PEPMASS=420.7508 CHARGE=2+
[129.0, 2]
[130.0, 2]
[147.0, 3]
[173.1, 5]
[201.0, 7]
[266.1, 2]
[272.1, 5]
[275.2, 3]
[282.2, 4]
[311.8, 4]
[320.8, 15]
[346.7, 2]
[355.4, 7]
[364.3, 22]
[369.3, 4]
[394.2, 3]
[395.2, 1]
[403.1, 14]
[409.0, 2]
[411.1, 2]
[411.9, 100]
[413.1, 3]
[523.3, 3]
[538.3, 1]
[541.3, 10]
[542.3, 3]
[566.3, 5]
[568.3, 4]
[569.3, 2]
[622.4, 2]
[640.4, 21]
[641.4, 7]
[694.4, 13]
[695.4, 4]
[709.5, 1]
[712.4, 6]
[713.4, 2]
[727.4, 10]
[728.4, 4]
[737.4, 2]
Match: LSVEHKK
Posterior probability: 0.99
Could also be: -
PTMs: none
Matched intensity: 81%
Backbone bonds with an ion: 5 of 6
From protein: Protein flightless-1 homolog (Flii, Q9JJ28)
Measured neutral mass: 839.487 Da
Fragment assignments: y1-H2O 129.0, y1 147.0, a2 173.1, b2 201.0, a3 272.1, y2 275.2, b3-H2O 282.2, y5++ 320.8, y6++ 364.3, y3-H2O 394.2, b4-H2O 411.1, p-H2O++ 411.9, y4-H2O 523.3, y4 541.3, y4 M+1 542.3, b5 566.3, y5-H2O 622.4, y5 640.4, y5 M+1 641.4, b6 694.4, b6 M+1 695.4, y6 727.4, y6 M+1 728.4

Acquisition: The sample comes from Mus musculus. The study identifies proteins that associate with PDZD8 in mouse neuroblastoma Neuro2A cells. FLAG-PDZD8 complexes were immunopurified from cells stably expressing FLAG-PDZD8 or a control vector, and peptides found in the control were subtracted to define PDZD8 interactors. The sample: strain: Neuro2A; material: cells; extract: FLAG immunoprecipitate. Proteins were subjected to digestion with trypsin. Instrument: LTQ Orbitrap. The fragment scans are low resolution (about ±0.5 m/z).